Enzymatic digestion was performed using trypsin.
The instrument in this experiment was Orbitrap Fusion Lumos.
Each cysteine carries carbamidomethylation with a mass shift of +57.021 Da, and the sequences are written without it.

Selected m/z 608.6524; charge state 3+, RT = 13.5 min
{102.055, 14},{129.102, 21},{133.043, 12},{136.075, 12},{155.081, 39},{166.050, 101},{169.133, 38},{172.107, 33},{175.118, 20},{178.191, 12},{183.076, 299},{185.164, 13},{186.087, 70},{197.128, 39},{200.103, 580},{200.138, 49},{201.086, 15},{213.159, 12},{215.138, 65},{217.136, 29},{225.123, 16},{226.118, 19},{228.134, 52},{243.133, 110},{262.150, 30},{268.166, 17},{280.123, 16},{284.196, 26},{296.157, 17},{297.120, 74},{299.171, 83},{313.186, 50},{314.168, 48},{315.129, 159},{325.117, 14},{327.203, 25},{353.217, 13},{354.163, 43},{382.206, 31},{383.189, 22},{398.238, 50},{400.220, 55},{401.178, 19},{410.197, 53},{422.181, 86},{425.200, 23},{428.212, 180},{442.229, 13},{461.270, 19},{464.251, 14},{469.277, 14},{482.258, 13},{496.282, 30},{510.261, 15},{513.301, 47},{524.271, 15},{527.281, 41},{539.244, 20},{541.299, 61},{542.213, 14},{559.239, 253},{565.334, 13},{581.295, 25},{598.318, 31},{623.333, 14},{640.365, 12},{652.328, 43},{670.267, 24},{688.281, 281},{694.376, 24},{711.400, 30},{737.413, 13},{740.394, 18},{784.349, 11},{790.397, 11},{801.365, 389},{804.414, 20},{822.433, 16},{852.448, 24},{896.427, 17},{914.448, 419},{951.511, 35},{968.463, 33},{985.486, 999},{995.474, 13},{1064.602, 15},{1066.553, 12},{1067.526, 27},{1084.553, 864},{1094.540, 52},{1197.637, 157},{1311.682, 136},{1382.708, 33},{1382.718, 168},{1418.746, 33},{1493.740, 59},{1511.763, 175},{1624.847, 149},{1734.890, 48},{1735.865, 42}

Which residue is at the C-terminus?
R (arginine).

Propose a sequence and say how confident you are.
AQIEANIVALLEHCSR - 0.99

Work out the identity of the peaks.
102.06 [Imm-E], 133.04 [Imm-C(cam)], 172.11 [a2], 175.12 [y1], 183.08 [b2-NH3], 185.16 [internal IV-CO], 186.09 [internal AN], 200.10 [b2], 200.14 [internal NI-CO], 201.09 [internal EA], 213.16 [internal IV], 215.14 [internal IE-CO], 225.12 [internal IE-H2O], 228.13 [internal NI], 243.13 [internal IE], 262.15 [y2], 280.12 [y4++], 284.20 [internal IVA], 296.16 [b3-NH3], 297.12 [internal EAN-H2O], 299.17 [internal ANI], 313.19 [b3], 314.17 [internal IEA], 315.13 [internal EAN], 327.20 [internal NIV], 398.24 [internal ANIV], 422.18 [y3], 425.20 [b4-NH3], 428.21 [internal IEAN], 442.23 [b4], 542.21 [y4-NH3], 559.24 [y4], 670.27 [y5-H2O], 688.28 [y5], 740.39 [b7], 801.37 [y6], 804.41 [y14-NH3++], 822.43 [b8-NH3], 914.45 [y7], 968.46 [y8-NH3], 985.49 [y8], 1066.55 [y9-H2O], 1067.53 [y9-NH3], 1084.55 [y9], 1197.64 [y10], 1311.68 [y11], 1382.72 [y12], 1493.74 [y13-H2O], 1511.76 [y13], 1624.85 [y14], 1734.89 [y15-H2O], 1735.87 [y15-NH3]

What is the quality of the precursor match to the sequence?
Computed m/z 608.6526, giving -0.3 ppm error.

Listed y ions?
y1, y2, y3, y4, y5, y6, y7, y8, y9, y10, y11, y12, y13 and y14.

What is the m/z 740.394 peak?
Ion b7 is the peak at m/z 740.394: the first 7 residues (AQIEANI), charge 1+.

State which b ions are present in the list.
b2, b3, b4 and b7.